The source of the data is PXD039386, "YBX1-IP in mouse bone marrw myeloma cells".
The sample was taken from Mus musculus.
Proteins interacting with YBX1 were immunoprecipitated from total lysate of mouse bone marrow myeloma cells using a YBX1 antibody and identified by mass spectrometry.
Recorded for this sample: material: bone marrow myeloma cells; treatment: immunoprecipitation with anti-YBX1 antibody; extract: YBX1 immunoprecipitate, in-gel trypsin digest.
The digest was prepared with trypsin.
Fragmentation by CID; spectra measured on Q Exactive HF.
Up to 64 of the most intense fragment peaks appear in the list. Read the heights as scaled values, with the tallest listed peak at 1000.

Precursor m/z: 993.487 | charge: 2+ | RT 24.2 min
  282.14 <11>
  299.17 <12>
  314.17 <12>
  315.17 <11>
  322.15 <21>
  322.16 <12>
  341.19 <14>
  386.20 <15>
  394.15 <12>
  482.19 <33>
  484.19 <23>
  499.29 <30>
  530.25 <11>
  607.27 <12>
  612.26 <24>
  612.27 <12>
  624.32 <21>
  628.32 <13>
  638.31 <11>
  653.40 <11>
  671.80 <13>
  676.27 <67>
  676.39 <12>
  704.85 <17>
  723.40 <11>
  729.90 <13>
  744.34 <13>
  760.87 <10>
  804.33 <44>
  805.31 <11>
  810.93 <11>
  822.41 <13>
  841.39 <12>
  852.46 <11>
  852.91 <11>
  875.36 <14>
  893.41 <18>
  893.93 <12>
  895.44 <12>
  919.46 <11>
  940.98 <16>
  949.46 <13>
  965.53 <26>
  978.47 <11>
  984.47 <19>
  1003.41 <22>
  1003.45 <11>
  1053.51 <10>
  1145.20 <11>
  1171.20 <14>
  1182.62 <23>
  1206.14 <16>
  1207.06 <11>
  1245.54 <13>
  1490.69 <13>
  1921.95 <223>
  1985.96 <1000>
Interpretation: TVNALEIELQAQH[+57.0215]C[+57.0215]M[+15.9949]R (prob. 90%)
Molecular formula: C81H136N26O28S2 | Intensity explained: 67% | Backbone bonds with an ion: 12 of 15 | Measured neutral mass: 1984.959 Da
Annotated peaks: b3 = 315.17; y2 = 322.15; b4 = 386.20; y3 = 482.19; b5 = 499.29; y4-CH4SO = 612.27; b6 = 628.32; y4 = 676.27; b7-H2O = 723.40; y11(2+) = 744.34; y5 = 804.33; b8-H2O = 852.46; y6 = 875.36; y14(2+) = 893.41; b9-H2O = 965.53; p-H2O(2+) = 984.47; y7 = 1003.41; b11 = 1182.62; y9 = 1245.54; p = 1985.96